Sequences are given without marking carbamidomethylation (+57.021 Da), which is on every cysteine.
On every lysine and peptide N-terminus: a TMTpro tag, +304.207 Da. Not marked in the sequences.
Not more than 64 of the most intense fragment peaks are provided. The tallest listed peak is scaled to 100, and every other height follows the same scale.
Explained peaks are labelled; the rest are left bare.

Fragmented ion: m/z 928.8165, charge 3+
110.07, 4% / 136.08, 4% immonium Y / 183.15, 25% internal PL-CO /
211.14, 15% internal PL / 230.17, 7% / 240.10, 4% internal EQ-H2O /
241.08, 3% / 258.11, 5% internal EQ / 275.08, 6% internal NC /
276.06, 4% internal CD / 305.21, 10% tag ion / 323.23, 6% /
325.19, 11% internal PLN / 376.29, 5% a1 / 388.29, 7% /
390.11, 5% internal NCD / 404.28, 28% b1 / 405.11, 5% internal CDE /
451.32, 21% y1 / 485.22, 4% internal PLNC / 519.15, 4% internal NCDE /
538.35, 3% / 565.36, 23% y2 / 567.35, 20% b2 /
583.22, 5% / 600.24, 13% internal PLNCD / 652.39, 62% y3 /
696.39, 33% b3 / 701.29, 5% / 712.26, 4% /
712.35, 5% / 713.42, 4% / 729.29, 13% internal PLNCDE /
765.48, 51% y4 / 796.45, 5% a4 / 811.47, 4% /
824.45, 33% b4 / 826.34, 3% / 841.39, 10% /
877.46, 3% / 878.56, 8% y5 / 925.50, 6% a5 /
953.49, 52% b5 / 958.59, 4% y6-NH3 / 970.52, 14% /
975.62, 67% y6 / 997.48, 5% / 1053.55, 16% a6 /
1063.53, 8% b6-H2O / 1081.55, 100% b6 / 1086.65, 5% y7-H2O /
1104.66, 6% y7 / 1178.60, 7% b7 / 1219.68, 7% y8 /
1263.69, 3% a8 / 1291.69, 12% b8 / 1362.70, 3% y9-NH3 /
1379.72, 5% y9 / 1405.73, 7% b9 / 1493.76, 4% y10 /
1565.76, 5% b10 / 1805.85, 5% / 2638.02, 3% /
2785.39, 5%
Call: VYEQEQPLNCDEPILSNK [99%]
Mods: only the fixed ones
Theoretical neutral mass: 2783.4297 Da
Share of listed intensity explained: 87%
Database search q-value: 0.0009
Protein match: Phosphatidylethanolamine-binding protein 1 (Pebp1, P31044)
Position in protein: 124-141
Protein's organism: Rattus norvegicus
Precursor neutral mass: 2783.428 Da
Termini: one end was not made by the enzyme
Order taken from the database: none

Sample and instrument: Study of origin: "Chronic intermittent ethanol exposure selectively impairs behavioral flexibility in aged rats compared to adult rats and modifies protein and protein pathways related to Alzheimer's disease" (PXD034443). Sample organism: Rattus norvegicus. Experimental condition: material: hippocampus; time: young adult (8 weeks old at start); tmt mix: ethanol gavage and water gavage rats; fraction: 16. Digestion enzyme: trypsin. The measurements were made on Q Exactive HF.